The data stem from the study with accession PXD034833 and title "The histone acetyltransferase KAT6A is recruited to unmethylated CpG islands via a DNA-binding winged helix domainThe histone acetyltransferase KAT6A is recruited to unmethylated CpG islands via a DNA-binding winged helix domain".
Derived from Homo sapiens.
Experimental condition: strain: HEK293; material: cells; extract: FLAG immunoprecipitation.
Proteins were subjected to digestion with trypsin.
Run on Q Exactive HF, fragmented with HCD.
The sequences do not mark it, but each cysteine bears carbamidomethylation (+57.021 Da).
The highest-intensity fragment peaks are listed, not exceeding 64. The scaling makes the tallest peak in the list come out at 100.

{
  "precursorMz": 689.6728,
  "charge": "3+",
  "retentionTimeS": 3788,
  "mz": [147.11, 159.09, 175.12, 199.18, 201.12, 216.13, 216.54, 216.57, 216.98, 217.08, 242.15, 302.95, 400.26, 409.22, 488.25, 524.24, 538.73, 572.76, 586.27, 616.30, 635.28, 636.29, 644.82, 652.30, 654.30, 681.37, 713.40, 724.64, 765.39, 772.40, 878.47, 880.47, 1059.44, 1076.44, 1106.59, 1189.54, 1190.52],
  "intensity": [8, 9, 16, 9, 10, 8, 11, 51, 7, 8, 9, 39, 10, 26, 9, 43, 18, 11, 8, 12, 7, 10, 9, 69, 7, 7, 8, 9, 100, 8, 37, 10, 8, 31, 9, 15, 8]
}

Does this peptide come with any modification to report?
None.

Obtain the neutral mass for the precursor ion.
2065.997 Da. Working: subtract the proton mass 1.00728 from the m/z, then multiply by 3.

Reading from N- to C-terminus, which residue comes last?
Arginine, written R.

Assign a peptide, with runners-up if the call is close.
#1 GSSKQQSEEDLLLQDFSR	almost certain

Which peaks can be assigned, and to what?
765.39 y6 | 652.30 y5 | 524.24 y4 | 878.47 y7 | 1076.44 b10 | 409.22 y3 | 538.73 b10^2 | 175.12 y1 | 1189.54 b11 | 616.30 b6 | 1106.59 y9 | 242.15 int(LQ) | 488.25 b5 | 1059.44 b10-NH3 | 216.13 int(SK) | 772.40 b14^2 | 586.27 b11-H2O^2 | 217.08 int(SE) | 635.28 y5-NH3

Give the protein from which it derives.
Translocon-associated protein subunit gamma (SSR3, Q9UNL2), residues 5 to 22.

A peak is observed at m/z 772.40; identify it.
Ion: b14^2. m/z: 772.40. Corresponds to the first 14 residues (GSSKQQSEEDLLLQ), charge 2+.

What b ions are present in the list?
b5, b6, b10, b11 and b14.